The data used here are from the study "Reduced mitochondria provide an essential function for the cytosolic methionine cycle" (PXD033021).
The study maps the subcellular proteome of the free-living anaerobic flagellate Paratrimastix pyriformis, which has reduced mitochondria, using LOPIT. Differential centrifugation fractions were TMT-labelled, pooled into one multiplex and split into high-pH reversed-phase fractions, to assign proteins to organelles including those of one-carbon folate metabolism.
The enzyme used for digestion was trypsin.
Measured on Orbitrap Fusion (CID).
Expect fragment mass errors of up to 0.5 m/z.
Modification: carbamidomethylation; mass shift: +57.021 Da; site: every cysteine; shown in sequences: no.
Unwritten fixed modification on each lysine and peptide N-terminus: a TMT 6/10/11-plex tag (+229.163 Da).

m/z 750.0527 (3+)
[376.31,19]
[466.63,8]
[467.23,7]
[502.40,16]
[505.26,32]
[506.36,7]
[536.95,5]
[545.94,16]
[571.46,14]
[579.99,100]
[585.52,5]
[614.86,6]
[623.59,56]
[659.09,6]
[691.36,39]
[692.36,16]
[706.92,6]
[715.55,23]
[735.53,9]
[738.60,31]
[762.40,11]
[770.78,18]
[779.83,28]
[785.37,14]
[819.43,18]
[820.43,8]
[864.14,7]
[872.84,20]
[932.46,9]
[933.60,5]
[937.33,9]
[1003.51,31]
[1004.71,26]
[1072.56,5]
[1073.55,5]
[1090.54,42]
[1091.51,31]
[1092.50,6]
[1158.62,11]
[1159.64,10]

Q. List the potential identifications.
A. PDGTANFASPNQGAWEK (0.99)

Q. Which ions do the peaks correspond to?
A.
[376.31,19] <y1>
[466.63,8] <unknown>
[467.23,7] <unknown>
[502.40,16] <b8++>
[505.26,32] <y2>
[506.36,7] <y2 M+1>
[536.95,5] <b9-H2O++>
[545.94,16] <b9++>
[571.46,14] <unknown>
[579.99,100] <y8++>
[585.52,5] <b10-H2O++>
[614.86,6] <unknown>
[623.59,56] <y9++>
[659.09,6] <y10++>
[691.36,39] <y3>
[692.36,16] <y3 M+1>
[706.92,6] <unknown>
[715.55,23] <b12++>
[735.53,9] <unknown>
[738.60,31] <unknown>
[762.40,11] <y4>
[770.78,18] <unknown>
[779.83,28] <b14++>
[785.37,14] <b6>
[819.43,18] <y5>
[820.43,8] <y5 M+1>
[864.14,7] <unknown>
[872.84,20] <b15++>
[932.46,9] <b7>
[933.60,5] <b7 M+1>
[937.33,9] <b16++>
[1003.51,31] <b8>
[1004.71,26] <unknown>
[1072.56,5] <b9-H2O>
[1073.55,5] <b9-NH3>
[1090.54,42] <b9>
[1091.51,31] <b9 M+1>
[1092.50,6] <unknown>
[1158.62,11] <y8>
[1159.64,10] <y8 M+1>

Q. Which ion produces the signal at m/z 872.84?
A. At m/z 872.84: b15++, corresponding to the first 15 residues (PDGTANFASPNQGAW), charge 2+.

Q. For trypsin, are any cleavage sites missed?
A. No missed sites.

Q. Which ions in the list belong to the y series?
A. y1, y2, y3, y4, y5, y8, y9 and y10.

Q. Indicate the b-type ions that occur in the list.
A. b6, b7, b8, b9, b12, b14, b15 and b16.